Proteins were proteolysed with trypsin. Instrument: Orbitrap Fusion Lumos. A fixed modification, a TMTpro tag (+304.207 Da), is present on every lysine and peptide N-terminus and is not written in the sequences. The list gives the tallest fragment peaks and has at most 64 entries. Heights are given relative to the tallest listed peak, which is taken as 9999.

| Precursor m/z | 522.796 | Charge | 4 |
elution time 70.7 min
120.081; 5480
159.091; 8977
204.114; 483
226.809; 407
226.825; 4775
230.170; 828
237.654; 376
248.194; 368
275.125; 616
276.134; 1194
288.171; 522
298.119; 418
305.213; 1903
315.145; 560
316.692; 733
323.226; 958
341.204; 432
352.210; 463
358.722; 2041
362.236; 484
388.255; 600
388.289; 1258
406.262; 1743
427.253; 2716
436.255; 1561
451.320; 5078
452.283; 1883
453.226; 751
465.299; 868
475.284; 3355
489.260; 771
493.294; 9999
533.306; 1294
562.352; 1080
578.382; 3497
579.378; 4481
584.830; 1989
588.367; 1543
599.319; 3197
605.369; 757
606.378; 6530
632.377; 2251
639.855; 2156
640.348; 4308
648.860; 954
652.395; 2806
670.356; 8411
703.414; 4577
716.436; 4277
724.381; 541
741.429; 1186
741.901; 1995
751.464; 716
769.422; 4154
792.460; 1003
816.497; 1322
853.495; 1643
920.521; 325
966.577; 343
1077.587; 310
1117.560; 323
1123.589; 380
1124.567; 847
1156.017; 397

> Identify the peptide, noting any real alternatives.
TSIWQW(ox)IHHQK (confidence 0.90)

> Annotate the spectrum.
| m/z | ion |
|---|---|
| 493.294 | b2 |
| 159.091 | Imm-W |
| 606.378 | b3 |
| 451.320 | y1 |
| 579.378 | y2 |
| 640.348 | y7-NH3²⁺ |
| 716.436 | y3 |
| 578.382 | a3 |
| 475.284 | b2-H2O |
| 427.253 | y4²⁺ |
| 358.722 | y3²⁺ |
| 741.901 | y8²⁺ |
| 584.830 | y6²⁺ |
| 305.213 | cleaved tag |
| 406.262 | b1 |
| 853.495 | y4 |
| 588.367 | b3-H2O |
| 562.352 | y2-NH3 |
| 792.460 | b4 |
| 648.860 | y7²⁺ |
| 465.299 | a2 |
| 453.226 | int(W(ox)IH) |
| 275.125 | int(HH) |
| 315.145 | int(WQ) |
| 966.577 | y5 |
| 920.521 | b5 |

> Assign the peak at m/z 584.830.
The ion observed at m/z 584.830 is y6²⁺. It represents the last 6 residues (WIHHQK), charge 2+.